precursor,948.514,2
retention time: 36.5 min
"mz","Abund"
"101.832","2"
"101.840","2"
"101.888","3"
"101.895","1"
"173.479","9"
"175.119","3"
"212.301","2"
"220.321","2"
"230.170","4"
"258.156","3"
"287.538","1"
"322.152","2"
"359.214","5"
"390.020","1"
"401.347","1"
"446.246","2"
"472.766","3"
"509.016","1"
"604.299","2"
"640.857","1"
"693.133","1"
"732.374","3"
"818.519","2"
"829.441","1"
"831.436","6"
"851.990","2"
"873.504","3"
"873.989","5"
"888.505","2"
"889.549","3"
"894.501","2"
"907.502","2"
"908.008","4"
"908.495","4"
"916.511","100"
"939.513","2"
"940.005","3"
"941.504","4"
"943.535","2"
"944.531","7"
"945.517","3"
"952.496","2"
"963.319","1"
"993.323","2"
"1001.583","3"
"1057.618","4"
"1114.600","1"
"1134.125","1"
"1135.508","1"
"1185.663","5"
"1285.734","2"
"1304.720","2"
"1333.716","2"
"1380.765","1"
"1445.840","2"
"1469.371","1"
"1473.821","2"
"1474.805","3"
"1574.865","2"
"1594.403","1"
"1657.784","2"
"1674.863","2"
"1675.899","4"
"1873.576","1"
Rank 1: [+229.1629]-ESTGQVLLQFLEM[+15.9949]R [near certain]
PTMs: a TMT 6/10/11-plex tag on the N-terminus and oxidation on M13 | Molecular formula: C80[13C]4H139N20[15N]O26S | Calculated monoisotopic mass: 1895.0025 Da | Share of listed intensity explained: 61% | Backbone bonds with an ion: 10 of 13 | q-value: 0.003 | From protein: Small ribosomal subunit protein uS4c (rps4, P48270) | Location: 98-111 | Protein's organism: Chlamydomonas reinhardtii | Neutral mass: 1895.013 Da | Stretches of unproven order: T3-Q5, F10-L11
Ion assignments: 175.119: y1, 322.152: y2, 952.496: y7, 359.214: b1, 446.246: b2, 732.374: b5, 831.436: b6, 944.531: b7, 1057.618: b8, 1185.663: b9, 1445.840: b11, 1574.865: b12, 258.156: y2-CH4SO, 1001.583: y8-CH4SO, 1285.734: y11-CH4SO, 916.511: parent-CH4SO++, 939.513: parent-H2O++, 940.005: parent-NH3++, 230.170: intact tag

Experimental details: Source species: Chlamydomonas reinhardtii. The sample: material: extracellular vesicles from culture medium. Digested with trypsin. The measurements used Orbitrap Fusion as the mass spectrometer and HCD for fragmentation.